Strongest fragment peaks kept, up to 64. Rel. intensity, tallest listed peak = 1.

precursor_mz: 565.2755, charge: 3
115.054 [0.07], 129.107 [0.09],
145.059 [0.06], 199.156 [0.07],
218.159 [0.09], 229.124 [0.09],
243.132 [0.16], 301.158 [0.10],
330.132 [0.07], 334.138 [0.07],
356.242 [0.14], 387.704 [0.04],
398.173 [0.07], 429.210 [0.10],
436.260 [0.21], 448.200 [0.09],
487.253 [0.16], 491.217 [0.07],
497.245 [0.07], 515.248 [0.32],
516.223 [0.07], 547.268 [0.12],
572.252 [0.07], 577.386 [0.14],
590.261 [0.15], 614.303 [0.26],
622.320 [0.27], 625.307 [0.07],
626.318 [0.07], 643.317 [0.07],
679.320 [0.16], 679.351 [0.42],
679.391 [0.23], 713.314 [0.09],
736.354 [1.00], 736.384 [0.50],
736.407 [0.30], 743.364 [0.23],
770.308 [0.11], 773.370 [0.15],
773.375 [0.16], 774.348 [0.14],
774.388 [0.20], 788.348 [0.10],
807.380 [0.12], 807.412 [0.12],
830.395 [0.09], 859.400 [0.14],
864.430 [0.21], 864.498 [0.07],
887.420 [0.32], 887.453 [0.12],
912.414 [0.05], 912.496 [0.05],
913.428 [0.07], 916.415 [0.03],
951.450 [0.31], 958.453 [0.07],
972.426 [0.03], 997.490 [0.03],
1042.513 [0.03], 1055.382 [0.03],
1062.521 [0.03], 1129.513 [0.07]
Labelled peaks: y2 +AK = 218.159, y4 +FA = 436.260, y6 +GE = 622.320, y7 +G = 679.351, y8 +G = 736.354, y9 +A = 807.412, y10 +G = 864.430, y11 +S = 951.450, b3 +GKD = 301.158, b5 +DV = 515.248, b6 +V = 614.303, b7 +E = 743.364, b8 +S = 830.395, b9 +G = 887.420, b10 +A = 958.453, b13 +GGG = 1129.513, b17++ = 774.348, y12-H2O = 1062.521, b4-H2O = 398.173, b5-H2O = 497.245, b11-H2O = 997.490, a5 = 487.253, int(GG) = 115.054, int(SG) = 145.059, int(VE) = 229.124, int(DDV) = 330.132, int(GEF) = 334.138
Call: GKDDVVESGAGGGEFAAK
Probability: 0.99
Modified residues: none
Molecular formula: C71H112N20O28
Error: +5.4 ppm
Matched intensity: 54%
Bond coverage: 13 of 17
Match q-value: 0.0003
Protein match: Uncharacterized protein (B4FCN0)
Location: 2-19
Protein's organism: Zea mays
Order not fixed by the main ion series: G1-D3, D4-V5, F15-A16

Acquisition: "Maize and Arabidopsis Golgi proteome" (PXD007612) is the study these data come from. The study's record names Arabidopsis thaliana and Zea mays. Enzymatic digestion was performed using trypsin. The data come from TripleTOF 5600.